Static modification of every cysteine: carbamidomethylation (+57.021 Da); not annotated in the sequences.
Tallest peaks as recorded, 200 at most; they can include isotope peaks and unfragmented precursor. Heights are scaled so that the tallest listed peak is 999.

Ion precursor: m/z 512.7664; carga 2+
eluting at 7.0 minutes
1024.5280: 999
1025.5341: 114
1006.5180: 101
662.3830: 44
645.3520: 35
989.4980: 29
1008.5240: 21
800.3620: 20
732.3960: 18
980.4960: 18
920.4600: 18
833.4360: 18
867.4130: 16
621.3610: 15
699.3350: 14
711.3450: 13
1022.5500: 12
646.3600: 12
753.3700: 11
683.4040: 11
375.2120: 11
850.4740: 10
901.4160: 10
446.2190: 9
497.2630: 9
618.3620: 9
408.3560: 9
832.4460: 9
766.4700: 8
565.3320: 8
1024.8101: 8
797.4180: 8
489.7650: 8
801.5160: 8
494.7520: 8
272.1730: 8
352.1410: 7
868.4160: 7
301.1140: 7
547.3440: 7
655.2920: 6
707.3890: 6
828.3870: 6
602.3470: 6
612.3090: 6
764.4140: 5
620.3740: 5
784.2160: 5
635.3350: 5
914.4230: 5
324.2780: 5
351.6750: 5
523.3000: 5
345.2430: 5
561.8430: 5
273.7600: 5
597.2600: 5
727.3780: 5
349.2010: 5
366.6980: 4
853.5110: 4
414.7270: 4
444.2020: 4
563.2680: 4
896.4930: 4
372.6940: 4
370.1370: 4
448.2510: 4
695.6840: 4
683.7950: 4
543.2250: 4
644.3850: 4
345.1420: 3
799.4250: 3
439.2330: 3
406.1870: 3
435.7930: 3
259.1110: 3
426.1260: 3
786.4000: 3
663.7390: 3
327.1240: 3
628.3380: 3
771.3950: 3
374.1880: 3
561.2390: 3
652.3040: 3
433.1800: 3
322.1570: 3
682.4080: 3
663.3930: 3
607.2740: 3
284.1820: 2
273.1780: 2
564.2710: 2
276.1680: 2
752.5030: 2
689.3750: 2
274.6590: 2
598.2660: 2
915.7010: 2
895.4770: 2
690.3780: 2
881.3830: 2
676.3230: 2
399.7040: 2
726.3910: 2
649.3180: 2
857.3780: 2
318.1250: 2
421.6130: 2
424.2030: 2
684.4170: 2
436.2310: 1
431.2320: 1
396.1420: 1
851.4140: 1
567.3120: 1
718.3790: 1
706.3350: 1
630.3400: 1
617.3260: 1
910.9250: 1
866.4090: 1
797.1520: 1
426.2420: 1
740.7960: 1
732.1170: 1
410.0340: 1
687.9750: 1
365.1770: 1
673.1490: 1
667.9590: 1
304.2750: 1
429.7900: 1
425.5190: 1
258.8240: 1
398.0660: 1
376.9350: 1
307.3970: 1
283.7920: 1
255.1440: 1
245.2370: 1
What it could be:
1. SSTSPHRPR 90%
Modifications: none | Elemental formula: C41H69N17O14 | Error: -2.7 ppm | Intensity explained: 67% | Backbone bonds with an ion: 6 of 8 | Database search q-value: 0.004 | From protein: Plasminogen (PLG, P00747) | Residues: 128-136 | Peptide ends: one end was not made by the enzyme | Residues the ladder does not order: P8-R9
Identified fragments: 255.1440 y2-NH3; 272.1730 y2; 273.1780 y2 isotope; 274.6590 y4-NH3++; 345.1420 b4-H2O; 366.6980 y6-NH3++; 375.2120 y6++; 565.3320 y4; 597.2600 b6; 598.2660 b6 isotope; 645.3520 y5-NH3; 646.3600 y5-NH3 isotope; 662.3830 y5; 732.3960 y6-NH3; 753.3700 b7; 832.4460 y7-H2O; 833.4360 y7-NH3; 850.4740 y7; 920.4600 y8-NH3; 1024.5280 prec; 1025.5341 prec isotope

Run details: This sample is of Homo sapiens origin. Enzyme used for proteolysis: trypsin. Instrument used: maXis.